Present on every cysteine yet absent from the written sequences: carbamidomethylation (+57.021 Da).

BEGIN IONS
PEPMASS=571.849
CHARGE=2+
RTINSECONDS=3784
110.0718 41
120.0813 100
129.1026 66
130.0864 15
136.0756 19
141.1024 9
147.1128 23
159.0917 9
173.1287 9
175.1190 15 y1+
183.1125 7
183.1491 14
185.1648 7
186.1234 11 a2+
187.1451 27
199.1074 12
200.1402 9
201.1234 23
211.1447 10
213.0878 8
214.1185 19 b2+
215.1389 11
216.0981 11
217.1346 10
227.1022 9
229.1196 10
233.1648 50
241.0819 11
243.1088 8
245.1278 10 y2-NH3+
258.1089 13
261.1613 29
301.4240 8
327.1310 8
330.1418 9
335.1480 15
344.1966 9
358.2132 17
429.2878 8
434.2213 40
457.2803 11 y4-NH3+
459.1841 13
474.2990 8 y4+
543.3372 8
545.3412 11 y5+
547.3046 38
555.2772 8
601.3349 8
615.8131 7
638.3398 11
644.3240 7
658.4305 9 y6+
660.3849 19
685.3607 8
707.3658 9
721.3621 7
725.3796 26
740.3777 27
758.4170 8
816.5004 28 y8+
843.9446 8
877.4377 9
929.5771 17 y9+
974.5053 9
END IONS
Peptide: VNLGTLAVLSR
Probability: 90%
Not ruled out: -
Modifications: none | Chemical formula: C50H91N15O15 | Matched intensity: 13% | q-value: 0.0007 | Neutral mass: 1141.683 Da | Residues the ladder does not order: V1-N2, G4-T5, V8-S10

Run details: The analysed material came from Danio rerio. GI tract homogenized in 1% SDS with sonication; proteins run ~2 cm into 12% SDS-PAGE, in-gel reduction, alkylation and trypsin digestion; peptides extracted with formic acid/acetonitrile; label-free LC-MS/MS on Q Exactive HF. Digestion was done with trypsin. Tandem mass spectra were obtained on Q Exactive HF by means of HCD fragmentation.